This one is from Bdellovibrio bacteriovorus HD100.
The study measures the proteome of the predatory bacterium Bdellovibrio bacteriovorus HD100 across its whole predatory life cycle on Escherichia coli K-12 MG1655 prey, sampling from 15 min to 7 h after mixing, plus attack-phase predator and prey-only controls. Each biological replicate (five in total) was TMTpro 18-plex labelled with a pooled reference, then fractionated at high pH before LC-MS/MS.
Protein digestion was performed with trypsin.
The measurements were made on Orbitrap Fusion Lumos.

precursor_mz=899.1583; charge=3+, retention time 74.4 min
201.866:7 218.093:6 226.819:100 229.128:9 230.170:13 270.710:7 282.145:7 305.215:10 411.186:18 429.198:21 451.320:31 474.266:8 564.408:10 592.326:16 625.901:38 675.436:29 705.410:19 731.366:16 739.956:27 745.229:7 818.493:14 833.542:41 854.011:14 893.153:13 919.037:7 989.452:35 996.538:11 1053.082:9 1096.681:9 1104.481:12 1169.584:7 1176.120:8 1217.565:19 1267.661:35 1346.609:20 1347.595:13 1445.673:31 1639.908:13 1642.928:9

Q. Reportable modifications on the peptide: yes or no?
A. Yes, modified as follows: a TMTpro tag on the N-terminus and a TMTpro tag on K6.

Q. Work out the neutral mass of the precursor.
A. (m/z − 1.00728) × 3 = 2694.453 Da.

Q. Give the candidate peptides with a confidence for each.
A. (+304.21)-SAEILK(+304.21)VEIDEEGAEEVAR
Est. probability: 99%
Alternative assignments: nothing close

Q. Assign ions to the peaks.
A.
229.128 → y2-17
305.215 → intact tag
429.198 → AEEV internal
474.266 → y4
592.326 → b3
625.901 → b6(2+)
675.436 → b7(2+)
705.410 → b4
731.366 → y7
739.956 → b8(2+)
818.493 → b5
854.011 → b10(2+)
893.153 → parent-18(3+)
989.452 → y9
1104.481 → y10
1176.120 → b16(2+)
1217.565 → y11
1346.609 → y12
1445.673 → y13

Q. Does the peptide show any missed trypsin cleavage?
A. No cut occurred after K6, so the count is 1.

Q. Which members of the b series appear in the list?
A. b3, b4, b5, b6, b7, b8, b10 and b16.

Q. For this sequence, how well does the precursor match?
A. Computed m/z 899.1597, giving -1.6 ppm error.

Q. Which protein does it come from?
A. Holliday junction branch migration complex subunit RuvB (ruvB, P61529), residues 193 to 211.